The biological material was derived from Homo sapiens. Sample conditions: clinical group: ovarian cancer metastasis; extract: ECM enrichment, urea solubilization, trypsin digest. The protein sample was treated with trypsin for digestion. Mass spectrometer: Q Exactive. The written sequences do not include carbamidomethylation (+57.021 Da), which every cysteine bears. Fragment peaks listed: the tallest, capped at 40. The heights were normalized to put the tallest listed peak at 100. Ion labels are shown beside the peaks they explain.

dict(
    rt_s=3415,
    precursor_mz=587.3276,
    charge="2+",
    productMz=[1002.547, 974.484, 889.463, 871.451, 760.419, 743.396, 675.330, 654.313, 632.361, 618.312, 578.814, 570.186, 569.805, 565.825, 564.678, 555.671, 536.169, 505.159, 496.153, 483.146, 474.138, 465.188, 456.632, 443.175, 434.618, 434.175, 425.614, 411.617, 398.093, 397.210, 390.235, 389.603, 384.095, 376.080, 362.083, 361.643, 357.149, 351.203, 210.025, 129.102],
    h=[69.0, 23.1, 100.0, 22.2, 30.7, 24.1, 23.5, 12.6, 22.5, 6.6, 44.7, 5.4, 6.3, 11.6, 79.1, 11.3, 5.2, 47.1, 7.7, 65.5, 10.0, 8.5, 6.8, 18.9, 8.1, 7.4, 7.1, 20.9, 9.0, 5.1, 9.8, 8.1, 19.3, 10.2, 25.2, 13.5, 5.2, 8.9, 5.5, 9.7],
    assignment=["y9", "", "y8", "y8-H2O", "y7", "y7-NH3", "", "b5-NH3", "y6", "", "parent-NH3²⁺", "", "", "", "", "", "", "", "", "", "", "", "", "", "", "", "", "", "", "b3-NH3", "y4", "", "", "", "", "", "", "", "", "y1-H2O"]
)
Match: K[Carbamyl]IEQELTAAK
How sure: 0.45
Runners-up: [Carbamyl]-KIEQELTAAK (confidence 0.45)